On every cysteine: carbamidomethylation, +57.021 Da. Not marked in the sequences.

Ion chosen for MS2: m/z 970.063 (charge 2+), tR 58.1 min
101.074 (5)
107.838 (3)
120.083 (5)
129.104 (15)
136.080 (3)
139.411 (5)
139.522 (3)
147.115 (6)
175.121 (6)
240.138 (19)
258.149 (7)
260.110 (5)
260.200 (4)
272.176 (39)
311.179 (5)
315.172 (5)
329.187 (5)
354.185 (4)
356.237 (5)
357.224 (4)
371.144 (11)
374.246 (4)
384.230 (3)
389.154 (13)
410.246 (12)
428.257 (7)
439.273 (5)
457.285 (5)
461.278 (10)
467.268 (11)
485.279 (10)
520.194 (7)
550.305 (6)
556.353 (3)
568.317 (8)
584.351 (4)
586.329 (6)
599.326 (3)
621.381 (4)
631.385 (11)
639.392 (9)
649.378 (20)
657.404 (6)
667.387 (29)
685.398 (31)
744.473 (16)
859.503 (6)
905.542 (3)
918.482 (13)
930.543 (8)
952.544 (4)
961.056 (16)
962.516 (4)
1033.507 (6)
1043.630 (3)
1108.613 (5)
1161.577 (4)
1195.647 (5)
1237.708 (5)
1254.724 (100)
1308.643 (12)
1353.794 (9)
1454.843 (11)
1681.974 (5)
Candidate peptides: {"EKGGLTVPNLADLGLSNIK": "99%"}
Modifications: none
Formula: C85H147N23O28
Cleavages seen: 15 of 18
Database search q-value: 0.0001
Source protein: Phosphopentomutase (deoB, A0A1D2KBN2)
Stretches of unproven order: G4-L5, P8-N9, G14-L15
Peak assignments:
101.074 (5) <n/a>
107.838 (3) <n/a>
120.083 (5) <n/a>
129.104 (15) <y1-H2O+>
136.080 (3) <n/a>
139.411 (5) <n/a>
139.522 (3) <n/a>
147.115 (6) <y1+>
175.121 (6) <n/a>
240.138 (19) <b2-H2O+>
258.149 (7) <b2+>
260.110 (5) <n/a>
260.200 (4) <y2+>
272.176 (39) <n/a>
311.179 (5) <int VPN>
315.172 (5) <b3+>
329.187 (5) <int GGLT>
354.185 (4) <b4-H2O+>
356.237 (5) <y3-H2O+>
357.224 (4) <n/a>
371.144 (11) <n/a>
374.246 (4) <y3+>
384.230 (3) <n/a>
389.154 (13) <n/a>
410.246 (12) <n/a>
428.257 (7) <int LSNI>
439.273 (5) <n/a>
457.285 (5) <a5+>
461.278 (10) <y4+>
467.268 (11) <b5-H2O+>
485.279 (10) <b5+>
520.194 (7) <n/a>
550.305 (6) <n/a>
556.353 (3) <y5-H2O+>
568.317 (8) <b6-H2O+>
584.351 (4) <n/a>
586.329 (6) <b6+>
599.326 (3) <n/a>
621.381 (4) <n/a>
631.385 (11) <y6+>
639.392 (9) <n/a>
649.378 (20) <n/a>
657.404 (6) <a7+>
667.387 (29) <b7-H2O+>
685.398 (31) <b7+>
744.473 (16) <y7+>
859.503 (6) <y8+>
905.542 (3) <y18++>
918.482 (13) <n/a>
930.543 (8) <y9+>
952.544 (4) <n/a>
961.056 (16) <precursor-H2O++>
962.516 (4) <n/a>
1033.507 (6) <n/a>
1043.630 (3) <y10+>
1108.613 (5) <n/a>
1161.577 (4) <n/a>
1195.647 (5) <b12+>
1237.708 (5) <y12-NH3+>
1254.724 (100) <y12+>
1308.643 (12) <n/a>
1353.794 (9) <y13+>
1454.843 (11) <y14+>
1681.974 (5) <y17+>
Probably co-isolated: EMQMIFQDPYASLDPR [z=2] - 175.121 y1+; 272.176 y2+; 389.154 b3+; 520.194 b4+; 918.482 y8+; 1033.507 y9+; 1161.577 y10+; 1308.643 y11+

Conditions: Experimental condition: material: bacterial cells; medium: meat simulation medium; time: exponential growth phase. Enzyme used for proteolysis: trypsin. Recorded with HCD fragmentation (instrument: Q Exactive HF-X).